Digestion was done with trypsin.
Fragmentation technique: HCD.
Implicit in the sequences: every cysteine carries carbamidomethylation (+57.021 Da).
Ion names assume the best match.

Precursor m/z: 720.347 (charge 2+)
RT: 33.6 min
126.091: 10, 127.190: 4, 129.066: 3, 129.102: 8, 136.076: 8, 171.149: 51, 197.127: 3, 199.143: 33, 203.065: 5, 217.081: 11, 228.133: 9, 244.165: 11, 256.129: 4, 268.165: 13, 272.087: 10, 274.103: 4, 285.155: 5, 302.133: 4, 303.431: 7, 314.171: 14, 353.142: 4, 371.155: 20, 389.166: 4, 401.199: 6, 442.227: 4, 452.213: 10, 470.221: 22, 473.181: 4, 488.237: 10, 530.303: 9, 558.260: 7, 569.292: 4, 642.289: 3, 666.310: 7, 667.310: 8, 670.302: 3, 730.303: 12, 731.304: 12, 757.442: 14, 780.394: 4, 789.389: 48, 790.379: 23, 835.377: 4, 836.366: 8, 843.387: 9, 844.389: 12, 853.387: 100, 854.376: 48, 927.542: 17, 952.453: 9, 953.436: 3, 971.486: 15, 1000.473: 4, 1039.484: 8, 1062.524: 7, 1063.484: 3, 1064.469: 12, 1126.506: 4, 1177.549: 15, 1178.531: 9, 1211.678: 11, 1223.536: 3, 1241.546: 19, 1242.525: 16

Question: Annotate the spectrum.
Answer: y5 at 642.29, y7 +PN at 853.39, y8 +V at 952.45, y9 +S at 1039.48, y10 +S at 1126.51, y11 +D at 1241.55, b2 +VV at 199.14, b3 +D at 314.17, b4 +S at 401.20, b5 +S at 488.24, y1-H2O at 129.10, y7-CH4SO at 789.39, y7-H2O at 835.38, y7-NH3 at 836.37, y10-CH4SO at 1062.52, y11-CH4SO at 1177.55, y11-H2O at 1223.54, b5-H2O at 470.22, b6-H2O at 569.29, b8-H2O at 780.39, a2 at 171.15, int VDS at 302.13, int VDSS at 389.17, int PNNM(+15.99) at 473.18

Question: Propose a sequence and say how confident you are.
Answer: VVDSSVPNNM(+15.99)FSK
Confidence: 99%